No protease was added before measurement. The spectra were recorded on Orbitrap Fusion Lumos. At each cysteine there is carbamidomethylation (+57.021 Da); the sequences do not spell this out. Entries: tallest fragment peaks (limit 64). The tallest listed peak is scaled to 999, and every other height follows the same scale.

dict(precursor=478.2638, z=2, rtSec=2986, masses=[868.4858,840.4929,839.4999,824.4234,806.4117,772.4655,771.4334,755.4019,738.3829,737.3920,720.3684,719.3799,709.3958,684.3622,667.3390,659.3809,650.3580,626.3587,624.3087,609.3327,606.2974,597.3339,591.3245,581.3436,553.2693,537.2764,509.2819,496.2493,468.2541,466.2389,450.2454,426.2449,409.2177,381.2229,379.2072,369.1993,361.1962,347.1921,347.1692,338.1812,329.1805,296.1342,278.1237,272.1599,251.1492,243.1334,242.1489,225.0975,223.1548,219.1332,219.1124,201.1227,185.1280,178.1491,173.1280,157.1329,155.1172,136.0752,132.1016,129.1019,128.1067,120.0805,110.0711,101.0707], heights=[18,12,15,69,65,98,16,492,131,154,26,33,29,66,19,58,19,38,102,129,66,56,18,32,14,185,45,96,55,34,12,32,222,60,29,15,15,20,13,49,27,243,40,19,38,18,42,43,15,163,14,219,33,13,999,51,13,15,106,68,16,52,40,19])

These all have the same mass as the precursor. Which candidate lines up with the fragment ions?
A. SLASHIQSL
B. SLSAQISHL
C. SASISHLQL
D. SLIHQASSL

The answer is SLASHIQSL, option A. Number of matched b and y ions: 14 for A, 6 for B, 4 for C and 9 for D.

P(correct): 0.99
Identified fragments:
101.07 Q immonium
110.07 H immonium
132.10 y1
157.13 int LA-CO
173.13 a2
185.13 int LA
201.12 b2
219.13 y2
223.15 int HI-CO
225.10 int SH
242.15 int IQ
251.15 int HI
272.16 b3
278.12 int ASH-H2O
296.13 int ASH
329.18 y3-H2O
338.18 int SHI
347.19 y3
369.20 b7(2+)
379.21 int HIQ
409.22 int LASH
466.24 int SHIQ
468.25 a5
496.25 b5
591.32 b6-H2O
597.33 y5
609.33 b6
667.34 y6-NH3
684.36 y6
709.40 a7
719.38 b7-H2O
720.37 b7-NH3
737.39 b7
738.38 y7-NH3
755.40 y7
806.41 b8-H2O
824.42 b8
868.49 y8